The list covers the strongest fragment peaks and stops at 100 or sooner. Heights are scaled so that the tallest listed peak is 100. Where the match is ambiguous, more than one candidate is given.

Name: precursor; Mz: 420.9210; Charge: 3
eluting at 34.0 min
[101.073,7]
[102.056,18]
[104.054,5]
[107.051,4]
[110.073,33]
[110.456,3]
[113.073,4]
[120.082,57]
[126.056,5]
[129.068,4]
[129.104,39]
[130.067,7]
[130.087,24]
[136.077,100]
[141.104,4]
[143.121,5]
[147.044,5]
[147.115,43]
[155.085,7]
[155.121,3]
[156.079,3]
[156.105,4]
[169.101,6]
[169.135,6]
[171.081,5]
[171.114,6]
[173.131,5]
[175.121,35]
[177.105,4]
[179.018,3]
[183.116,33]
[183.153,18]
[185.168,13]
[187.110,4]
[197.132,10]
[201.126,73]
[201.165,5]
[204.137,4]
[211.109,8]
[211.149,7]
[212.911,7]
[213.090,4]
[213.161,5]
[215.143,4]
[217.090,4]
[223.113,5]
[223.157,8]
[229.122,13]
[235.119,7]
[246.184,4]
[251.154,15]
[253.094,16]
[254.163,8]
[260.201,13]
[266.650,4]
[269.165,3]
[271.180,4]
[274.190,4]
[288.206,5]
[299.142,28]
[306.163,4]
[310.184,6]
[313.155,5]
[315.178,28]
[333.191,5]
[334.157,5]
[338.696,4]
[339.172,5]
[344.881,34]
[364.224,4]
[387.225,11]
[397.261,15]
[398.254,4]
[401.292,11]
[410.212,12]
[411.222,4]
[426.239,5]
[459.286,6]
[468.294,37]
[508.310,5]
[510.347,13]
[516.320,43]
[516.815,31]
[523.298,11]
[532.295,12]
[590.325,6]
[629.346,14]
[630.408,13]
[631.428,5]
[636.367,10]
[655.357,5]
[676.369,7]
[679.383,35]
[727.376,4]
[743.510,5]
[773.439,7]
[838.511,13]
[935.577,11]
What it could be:
- EVPPGSAIIHIK | 0.99
Chemical formula: C58H97N15O16; Calculated mass: 1259.7238 Da; Cleavages seen: 6 of 11; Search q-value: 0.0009; Species: Homo sapiens; Observed mass: 1259.741 Da
Identified fragments: 201.126 = a2, 147.115 = y1, 129.104 = y1-H2O, 468.294 = y9^2, 344.881 = y10^3, 110.073 = Imm-H, 516.815 = y10^2, 130.087 = y1-NH3, 102.056 = a1, 397.261 = y3, 260.201 = y2, 510.347 = y4, 229.122 = b2, 410.212 = int. PPGSA, 523.298 = int. PPGSAI, 935.577 = y9, 211.109 = b2-H2O, 459.286 = y9-H2O^2, 426.239 = int. PGSAI, 339.172 = int. PPGS, 313.155 = int. PGSA, 508.310 = y10-NH3^2

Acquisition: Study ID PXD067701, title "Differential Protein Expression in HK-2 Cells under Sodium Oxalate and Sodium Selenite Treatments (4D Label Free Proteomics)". The sample material stems from Homo sapiens. Recorded for this sample: strain: HK-2; material: cells. The protein sample was treated with trypsin for digestion. Run on Q Exactive, fragmented with HCD.